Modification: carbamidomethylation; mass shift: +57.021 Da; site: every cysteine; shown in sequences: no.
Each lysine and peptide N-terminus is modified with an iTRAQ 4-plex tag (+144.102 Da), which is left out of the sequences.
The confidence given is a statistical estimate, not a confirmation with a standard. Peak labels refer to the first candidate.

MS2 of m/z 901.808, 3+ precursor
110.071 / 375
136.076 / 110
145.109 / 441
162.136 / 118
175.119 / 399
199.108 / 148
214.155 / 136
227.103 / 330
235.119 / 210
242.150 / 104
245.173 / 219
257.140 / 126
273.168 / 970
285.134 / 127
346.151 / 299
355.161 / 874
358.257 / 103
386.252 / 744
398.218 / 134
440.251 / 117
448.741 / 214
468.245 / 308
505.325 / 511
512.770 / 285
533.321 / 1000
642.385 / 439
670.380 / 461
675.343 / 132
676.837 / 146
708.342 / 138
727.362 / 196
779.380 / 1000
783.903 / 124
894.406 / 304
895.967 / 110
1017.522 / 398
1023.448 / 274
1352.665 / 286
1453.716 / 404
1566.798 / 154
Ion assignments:
175.119: y1 +R
708.342: y6
779.380: y7 +A
894.406: y8 +D
1023.448: y9 +E
1352.665: y11 +GK
676.837: y11^2
1453.716: y12 +T
727.362: y12^2
1566.798: y13 +I
783.903: y13^2
1017.522: y17^2
273.168: b1 +Q
386.252: b2 +L
533.321: b3 +F
670.380: b4 +H
448.741: b6^2 +PE
512.770: b7^2 +Q
895.967: y15-NH3^2
245.173: a1
358.257: a2
505.325: a3
642.385: a4
199.108: internal PE-CO
214.155: internal QL-CO
227.103: internal PE
235.119: internal HP
242.150: internal QL
257.140: internal FH-CO
285.134: internal FH
355.161: internal PEQ
398.218: internal LFH
468.245: internal PEQL
110.071: imm H
136.076: imm Y
145.109: whole tag
Sequences that fit:
  QLFHPEQLITGKEDAANNYAR	almost certain, 99%
Bonds covered: 14 of 20 | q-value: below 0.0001 | Observed mass: 2702.402 Da

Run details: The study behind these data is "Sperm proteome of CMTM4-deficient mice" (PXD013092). The sample analysed here came from Mus musculus. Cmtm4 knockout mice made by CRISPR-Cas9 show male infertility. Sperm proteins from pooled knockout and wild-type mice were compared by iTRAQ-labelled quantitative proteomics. Sample details: material: sperm; itraq mix: Cmtm4 knockout and wild type. Proteins were digested with trypsin. Data were collected on Q Exactive.